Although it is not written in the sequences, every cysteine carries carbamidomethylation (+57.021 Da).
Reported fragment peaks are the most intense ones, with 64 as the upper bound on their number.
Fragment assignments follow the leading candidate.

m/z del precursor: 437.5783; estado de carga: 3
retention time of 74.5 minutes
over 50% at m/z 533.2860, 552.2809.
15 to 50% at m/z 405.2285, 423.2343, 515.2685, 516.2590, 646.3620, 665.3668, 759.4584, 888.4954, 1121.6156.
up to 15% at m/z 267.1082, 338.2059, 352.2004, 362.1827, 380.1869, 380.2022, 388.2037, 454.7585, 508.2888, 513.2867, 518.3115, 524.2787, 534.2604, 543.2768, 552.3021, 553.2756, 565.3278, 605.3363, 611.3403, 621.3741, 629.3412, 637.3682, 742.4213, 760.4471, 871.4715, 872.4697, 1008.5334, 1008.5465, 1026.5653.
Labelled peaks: 533.2860 y4, 552.2809 b5, 516.2590 y4-NH3, 405.2285 y3, 646.3620 y5, 665.3668 b6, 888.4954 y7, 759.4584 y6, 423.2343 b4, 1121.6156 y9-NH3, 513.2867 y8 2+, 1008.5334 y8-NH3, 629.3412 y5-NH3, 637.3682 a6, 742.4213 y6-NH3, 760.4471 b7-H2O, 267.1082 int HE, 388.2037 y3-NH3, 605.3363 y10 2+, 534.2604 b5-H2O, 871.4715 y7-NH3
Peptide call: TALHELLQMVR
Estimated probability: 99%
Other possibilities: none in contention
Elemental formula: C57H99N17O16S
Bond coverage: 7 of 10
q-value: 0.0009
Order not shown by the fragments: A2-L3, M9-R11

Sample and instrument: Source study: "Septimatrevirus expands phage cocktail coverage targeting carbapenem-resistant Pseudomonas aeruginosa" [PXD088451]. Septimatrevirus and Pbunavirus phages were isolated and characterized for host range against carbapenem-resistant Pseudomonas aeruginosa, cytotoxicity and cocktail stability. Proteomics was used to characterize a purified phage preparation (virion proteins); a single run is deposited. Proteins were digested with trypsin. Spectra from timsTOF HT.